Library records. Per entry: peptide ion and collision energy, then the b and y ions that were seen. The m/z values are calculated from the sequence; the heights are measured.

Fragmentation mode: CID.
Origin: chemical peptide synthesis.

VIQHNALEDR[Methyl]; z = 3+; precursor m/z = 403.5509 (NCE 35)
189.135; 40 = y1
213.160; 210 = b2
273.648; 40 = y4++
296.664; 10 = b5++
304.162; 70 = y2
309.166; 20 = y5++
332.182; 130 = b6++
341.218; 10 = b3
366.188; 50 = y6++
388.724; 180 = b7++
433.204; 430 = y3
434.717; 60 = y7++
453.246; 30 = b8++
478.277; 10 = b4
498.746; 999 = y8++
510.759; 20 = b9++
546.288; 140 = y4
555.289; 260 = y9++
617.325; 20 = y5
663.357; 140 = b6
776.441; 10 = b7

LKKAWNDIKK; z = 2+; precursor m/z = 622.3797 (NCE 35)
242.186; 375 = b2
275.208; 107 = y2
370.281; 107 = b3
388.292; 410 = y3
437.743; 36 = y7++
441.318; 214 = b4
485.279; 71 = b8++
501.790; 928 = y8++
503.319; 143 = y4
549.327; 553 = b9++
565.838; 428 = y9++
617.362; 36 = y5
627.398; 36 = b5
741.441; 89 = b6
803.441; 482 = y6
856.468; 820 = b7
874.478; 839 = y7
969.552; 392 = b8
1002.573; 999 = y8
1097.647; 464 = b9

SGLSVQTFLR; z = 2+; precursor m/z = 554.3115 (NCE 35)
175.119; 60 = y1
258.145; 130 = b3
288.203; 120 = y2
345.177; 120 = b4
382.227; 20 = y6++
425.743; 370 = y7++
435.271; 190 = y3
444.245; 140 = b5
482.285; 300 = y8++
510.795; 80 = y9++
536.319; 639 = y4
572.304; 90 = b6
664.378; 999 = y5
673.352; 80 = b7
763.446; 390 = y6
820.420; 50 = b8
850.478; 709 = y7
933.504; 90 = b9
963.562; 20 = y8

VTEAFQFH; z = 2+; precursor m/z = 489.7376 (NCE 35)
156.077; 30 = y1
201.123; 290 = b2
289.640; 10 = y4++
303.145; 110 = y2
330.166; 60 = b3
389.680; 80 = y6++
401.203; 170 = b4
431.204; 150 = y3
440.203; 200 = y7++
548.271; 70 = b5
578.272; 400 = y4
649.309; 410 = y5
676.330; 50 = b6
778.352; 999 = y6
823.398; 30 = b7
879.400; 110 = y7

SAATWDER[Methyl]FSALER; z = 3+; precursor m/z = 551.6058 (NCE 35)
159.076; 30 = b2
230.114; 50 = b3
304.162; 10 = y2
331.161; 70 = b4
417.246; 60 = y3
446.754; 40 = y7++
466.217; 50 = b8++
488.283; 60 = y4
511.275; 430 = y8++
517.241; 30 = b5
539.751; 300 = b9++
568.788; 180 = y9++
575.315; 80 = y5
583.267; 50 = b10++
618.786; 20 = b11++
632.267; 50 = b6
661.828; 450 = y10++
675.328; 20 = b12++
712.352; 480 = y11++
722.383; 40 = y6
739.849; 50 = b13++
747.870; 999 = y12++
783.389; 20 = y13++

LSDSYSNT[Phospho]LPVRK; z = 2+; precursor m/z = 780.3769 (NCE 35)
303.214; 30 = y2
397.220; 10 = y6++
403.182; 20 = b4
499.335; 999 = y4
566.246; 50 = b5
612.419; 290 = y5
622.805; 280 = y10++
653.278; 10 = b6
680.319; 130 = y11++
707.324; 40 = b12++
723.835; 70 = y12++
767.321; 40 = b7
907.476; 30 = y7
994.508; 130 = y8
1061.419; 50 = b9
1157.571; 30 = y9
1158.471; 20 = b10
1244.604; 10 = y10
1359.630; 10 = y11
1413.641; 30 = b12

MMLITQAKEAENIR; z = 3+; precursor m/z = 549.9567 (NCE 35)
263.088; 100 = b2
376.172; 50 = b3
489.256; 20 = b4
523.772; 10 = b9++
529.783; 10 = y9++
531.289; 20 = y4
580.307; 130 = y10++
636.849; 240 = y11++
693.391; 999 = y12++
731.368; 20 = y6
758.911; 220 = y13++